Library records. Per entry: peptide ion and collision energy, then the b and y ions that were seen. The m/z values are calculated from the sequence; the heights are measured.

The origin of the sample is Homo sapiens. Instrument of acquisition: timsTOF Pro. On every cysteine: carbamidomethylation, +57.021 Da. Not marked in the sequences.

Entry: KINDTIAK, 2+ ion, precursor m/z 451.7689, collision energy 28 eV
(242.186 39.9) b2+
(356.229 36.2) b3+
(432.282 46.8) y4+
(471.256 68.1) b4+
(572.304 22.9) b5+
(661.352 100.0) y6+
(685.388 34.0) b6+
(756.425 62.3) b7+
(774.436 58.5) y7+

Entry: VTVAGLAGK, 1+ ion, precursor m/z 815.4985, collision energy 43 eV
(275.171 78.7) y3+
(300.192 99.0) b3+
(371.229 9.7) b4+
(388.255 82.5) y4+
(445.277 52.4) y5+
(516.314 100.0) y6+
(541.334 9.7) b6+
(612.372 55.3) b7+
(615.382 61.2) y7+
(669.393 72.8) b8+

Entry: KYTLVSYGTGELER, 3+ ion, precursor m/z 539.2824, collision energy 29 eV
(381.193 51.3) y7++
(393.213 47.6) b3+
(417.246 45.5) y3+
(603.310 66.8) y5+
(605.366 46.0) b5+
(612.317 22.5) y11++
(704.357 4.8) y6+
(744.372 22.5) y13++
(761.379 51.3) y7+
(855.461 32.6) b7+
(912.483 100.0) b8+
(924.442 47.6) y8+
(1011.474 40.1) y9+

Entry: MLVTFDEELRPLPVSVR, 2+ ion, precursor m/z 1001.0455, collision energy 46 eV
(245.132 76.1) b2+
(361.219 100.0) y3+
(592.316 76.1) b5+
(767.477 69.7) y7+
(1036.663 35.8) y9+

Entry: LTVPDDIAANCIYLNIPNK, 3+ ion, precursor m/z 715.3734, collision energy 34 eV
(358.208 87.7) y3+
(585.336 84.0) y5+
(698.420 50.9) y6+
(825.435 31.1) b8+
(861.483 34.9) y7+
(896.472 52.8) b9+
(965.491 100.0) y17++
(974.567 45.3) y8+
(1016.014 47.2) y18++

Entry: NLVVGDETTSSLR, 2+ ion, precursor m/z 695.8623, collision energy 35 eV
(228.134 21.8) b2+
(327.203 45.6) b3+
(375.235 27.5) y3+
(426.271 40.5) b4+
(462.267 43.5) y4+
(563.315 28.7) y5+
(598.320 22.7) b6+
(664.362 51.1) y6+
(727.362 30.5) b7+
(793.405 28.4) y7+
(908.432 43.2) y8+
(929.457 12.1) b9+
(965.453 100.0) y9+
(1064.522 58.6) y10+
(1163.590 37.8) y11+

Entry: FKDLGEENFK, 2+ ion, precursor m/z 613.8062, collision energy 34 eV
(276.171 4.5) b2+
(294.181 5.7) y2+
(391.198 23.8) b3+
(408.224 14.6) y3+
(504.282 1.5) b4+
(537.267 12.7) y4+
(561.303 1.5) b5+
(666.309 9.9) y5+
(690.346 4.5) b6+
(723.331 59.1) y6+
(819.388 6.4) b7+
(836.415 40.9) y7+
(933.431 10.9) b8+
(951.442 100.0) y8+
(1079.537 8.8) y9+
(1080.500 2.1) b9+

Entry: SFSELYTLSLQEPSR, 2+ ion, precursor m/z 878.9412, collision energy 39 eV
(359.204 7.1) y3+
(564.266 64.6) b5+
(729.389 60.6) y6+
(816.421 37.8) y7+
(828.377 100.0) b7+
(929.505 55.9) y8+
(1030.553 95.3) y9+
(1193.616 53.6) y10+

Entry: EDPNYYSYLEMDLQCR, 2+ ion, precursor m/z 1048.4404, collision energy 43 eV
(463.208 70.4) y3+
(619.236 63.6) b5+
(691.319 66.9) y5+
(782.299 100.0) b6+
(822.360 59.3) y6+
(869.331 64.4) b7+
(951.402 94.1) y7+
(1145.479 90.7) b9+
(1227.550 67.8) y9+
(1274.521 43.2) b10+
(1314.582 23.7) y10+

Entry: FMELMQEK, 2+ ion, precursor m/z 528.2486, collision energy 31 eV
(276.155 45.6) y2+
(404.214 9.8) y3+
(408.159 35.4) b3+
(535.254 64.2) y4+
(648.339 100.0) y5+
(777.381 49.3) y6+
(908.422 25.1) y7+

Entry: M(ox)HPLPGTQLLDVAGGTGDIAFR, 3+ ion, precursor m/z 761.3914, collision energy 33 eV
(439.713 100.0) b8++
(495.238 78.9) b4+
(496.255 78.9) b9++
(552.797 75.2) b10++
(610.311 79.8) b11++
(649.313 78.0) b6+
(659.845 89.9) b12++
(678.357 50.4) y6+
(723.874 97.3) b14++
(779.405 47.7) y7+
(836.426 52.3) y8+
(878.419 83.5) b8+
(893.448 54.2) y9+
(894.468 33.9) y18++
(964.485 72.5) y10+
(991.503 35.8) b9+
(1104.587 21.1) b10+
(1178.580 45.9) y12+
(1219.614 41.3) b11+

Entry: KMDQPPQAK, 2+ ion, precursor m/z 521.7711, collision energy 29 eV
(375.170 71.9) b3+
(443.261 84.2) y4+
(503.228 38.1) b4+
(540.314 100.0) y5+
(783.400 77.0) y7+
(825.392 46.8) b7+
(914.440 78.4) y8+

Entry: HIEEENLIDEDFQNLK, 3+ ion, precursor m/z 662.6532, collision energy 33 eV
(260.197 83.2) y2+
(380.193 43.2) b3+
(433.206 61.0) b7++
(502.298 37.9) y4+
(509.235 50.5) b4+
(638.278 44.2) b5+
(649.367 52.1) y5+
(752.321 100.0) b6+
(764.394 31.1) y6+
(865.405 81.1) b7+
(893.436 22.1) y7+
(978.489 35.8) b8+
(1008.463 39.5) y8+
(1093.516 10.0) b9+
(1121.547 25.3) y9+
(1337.586 4.7) b11+

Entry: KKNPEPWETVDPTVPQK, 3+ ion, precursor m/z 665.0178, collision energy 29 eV
(257.197 42.3) b2+
(335.200 52.7) y6++
(372.224 43.2) y3+
(440.737 48.6) b7++
(471.293 27.4) y4+
(492.772 37.4) y9++
(505.259 100.0) b8++
(555.783 46.1) b9++
(597.336 46.1) b5+
(605.317 63.5) b10++
(662.830 81.7) b11++
(669.393 54.0) y6+
(694.388 15.4) b6+
(698.859 46.5) y12++
(761.880 34.4) b13++
(784.420 25.7) y7+
(811.907 50.6) y14++
(859.941 31.5) b15++
(880.468 45.2) b7+
(883.488 26.1) y8+
(984.536 34.4) y9+
(1009.510 29.1) b8+
(1113.579 40.7) y10+
(1324.653 20.8) b11+